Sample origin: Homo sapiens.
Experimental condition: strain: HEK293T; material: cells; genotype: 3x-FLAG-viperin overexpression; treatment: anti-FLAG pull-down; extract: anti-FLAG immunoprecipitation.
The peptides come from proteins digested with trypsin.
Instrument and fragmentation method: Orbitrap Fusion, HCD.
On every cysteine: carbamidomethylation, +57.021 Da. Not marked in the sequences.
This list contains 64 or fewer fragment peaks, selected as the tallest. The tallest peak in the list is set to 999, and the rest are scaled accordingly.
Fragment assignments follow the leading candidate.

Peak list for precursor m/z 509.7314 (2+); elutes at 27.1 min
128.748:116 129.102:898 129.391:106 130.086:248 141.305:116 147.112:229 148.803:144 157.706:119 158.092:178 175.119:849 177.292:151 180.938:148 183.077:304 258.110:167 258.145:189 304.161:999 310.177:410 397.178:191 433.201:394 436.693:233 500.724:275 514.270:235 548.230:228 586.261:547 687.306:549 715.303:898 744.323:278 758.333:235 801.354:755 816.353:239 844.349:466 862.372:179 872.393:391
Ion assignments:
- 175.119: y1 +R
- 304.161: y2 +E
- 433.201: y3 +E
- 548.230: y4 +D
- 258.110: b3 +[+42.0106]-SAG
- 586.261: b6 +GRD
- 715.303: b7 +E
- 844.349: b8 +E
- 158.092: y1-NH3
- 687.306: y5-NH3
- 744.323: y6-NH3
- 801.354: y7-NH3
- 872.393: y8-NH3
- 436.693: y8-NH3^2
- 183.077: b2-H2O
- 816.353: a8
- 500.724: precursor-H2O^2
Peptide: [+42.0106]-SAGGRDEER
Probability: 0.99
Next best: -
PTMs: acetylation on the N-terminus; Calculated monoisotopic mass: 1017.4476 Da; Precursor error: +0.7 ppm; Intensity explained: 68%; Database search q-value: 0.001; Residues whose order the peaks leave open: S1-G3, G4-R5